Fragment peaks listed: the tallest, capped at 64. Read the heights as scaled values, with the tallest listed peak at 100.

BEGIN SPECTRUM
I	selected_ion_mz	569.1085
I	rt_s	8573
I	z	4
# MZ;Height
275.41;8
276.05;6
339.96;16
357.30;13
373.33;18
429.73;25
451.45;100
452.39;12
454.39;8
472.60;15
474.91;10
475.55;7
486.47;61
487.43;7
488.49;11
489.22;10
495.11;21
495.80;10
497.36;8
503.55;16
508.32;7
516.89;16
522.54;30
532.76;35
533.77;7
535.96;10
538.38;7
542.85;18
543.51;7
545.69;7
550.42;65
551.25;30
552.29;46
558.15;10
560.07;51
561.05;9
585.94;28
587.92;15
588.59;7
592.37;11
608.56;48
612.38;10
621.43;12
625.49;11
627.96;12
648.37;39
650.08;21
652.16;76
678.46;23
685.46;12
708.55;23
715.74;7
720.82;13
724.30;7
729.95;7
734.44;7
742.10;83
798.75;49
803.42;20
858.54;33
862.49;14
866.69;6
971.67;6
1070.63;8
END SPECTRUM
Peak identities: 451.45 [y1 +K(+304.21)], 550.42 [y2 +V], 678.46 [y3 +Q], 339.96 [y3(2+)], 516.89 [y6(2+) +QLL], 552.29 [y7(2+) +A], 587.92 [y8(2+) +A], 652.16 [y9(2+) +Q], 708.55 [y10(2+) +I], 648.37 [b3 +(+304.21)-TLE], 858.54 [b5 +PL], 971.67 [b6 +I], 486.47 [b6(2+)], 585.94 [b8(2+) +QA], 621.43 [b9(2+) +A], 685.46 [b10(2+) +Q], 742.10 [b11(2+) +L], 798.75 [b12(2+) +L], 862.49 [b13(2+) +Q], 543.51 [y7-H2O(2+)], 612.38 [b9-H2O(2+)], 452.39 [y1+i], 551.25 [y2+i]
Putative peptide: (+304.21)-TLEPLIQAAQLLQVK(+304.21) [0.99]
PTMs: a TMTpro tag on the N-terminus and a TMTpro tag on K15; Calculated monoisotopic mass: 2272.4015 Da; Mass error: +1.5 ppm; Backbone bonds with an ion: 11 of 14; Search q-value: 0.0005; Precursor neutral mass: 2272.405 Da; Residues whose order the peaks leave open: T1-E3, P4-L5

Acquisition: The origin of the sample is Mus musculus. Experimental condition: material: retina; mixed conditions: nine mouse strains at 4, 12 and 18 months, both sexes, plus pooled carrier channel. Digestion was done with trypsin. Instrument: Orbitrap Eclipse; fragmentation: CID. MS2 resolution: low (0.5 m/z tolerance).